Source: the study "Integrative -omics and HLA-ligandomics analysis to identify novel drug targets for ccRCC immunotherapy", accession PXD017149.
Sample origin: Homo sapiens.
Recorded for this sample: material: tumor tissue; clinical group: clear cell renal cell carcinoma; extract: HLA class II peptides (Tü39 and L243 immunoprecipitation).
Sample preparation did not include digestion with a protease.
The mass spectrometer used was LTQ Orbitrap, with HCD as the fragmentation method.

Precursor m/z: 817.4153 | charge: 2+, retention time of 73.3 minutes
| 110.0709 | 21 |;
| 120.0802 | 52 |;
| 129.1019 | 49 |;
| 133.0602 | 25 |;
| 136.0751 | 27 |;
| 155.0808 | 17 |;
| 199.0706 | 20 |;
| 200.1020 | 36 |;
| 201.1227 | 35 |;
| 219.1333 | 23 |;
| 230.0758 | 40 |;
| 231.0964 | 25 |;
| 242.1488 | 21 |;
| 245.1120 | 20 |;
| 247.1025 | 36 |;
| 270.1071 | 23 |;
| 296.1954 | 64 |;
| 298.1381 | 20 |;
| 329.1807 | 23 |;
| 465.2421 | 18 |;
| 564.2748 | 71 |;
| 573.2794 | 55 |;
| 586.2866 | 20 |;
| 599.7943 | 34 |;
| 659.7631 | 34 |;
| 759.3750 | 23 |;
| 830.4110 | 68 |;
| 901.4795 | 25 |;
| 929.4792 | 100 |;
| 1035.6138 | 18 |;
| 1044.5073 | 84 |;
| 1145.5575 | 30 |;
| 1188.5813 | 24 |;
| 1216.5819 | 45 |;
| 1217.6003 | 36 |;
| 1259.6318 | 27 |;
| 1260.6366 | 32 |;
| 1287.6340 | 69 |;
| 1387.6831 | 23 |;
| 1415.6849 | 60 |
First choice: DLRSWTAVDTAAQIS
Confidence: 0.99
Modified residues: none
Monoisotopic mass: 1632.8107 Da
Intensity explained: 61%
Backbone bonds with an ion: 8 of 14
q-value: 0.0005
Protein: HLA class I histocompatibility antigen, alpha chain E (HLA-E, P13747)
Location: 150-164
Neutral mass: 1632.816 Da
Order taken from the database: D1-T6, I14-S15
Identified fragments: 929.4792 b8, 1044.5073 b9, 564.2748 b10-H2O(2+), 1287.6340 b12, 830.4110 b7, 1415.6849 b13, 573.2794 b10(2+), 1216.5819 b11, 200.1020 internal AQ, 201.1227 a2, 599.7943 b11-H2O(2+), 1260.6366 a12 iso1, 1145.5575 b10, 1259.6318 a12, 901.4795 a8, 329.1807 y3-H2O, 219.1333 y2, 759.3750 b6, 1387.6831 y13-H2O, 242.1488 internal QI, 465.2421 b8(2+)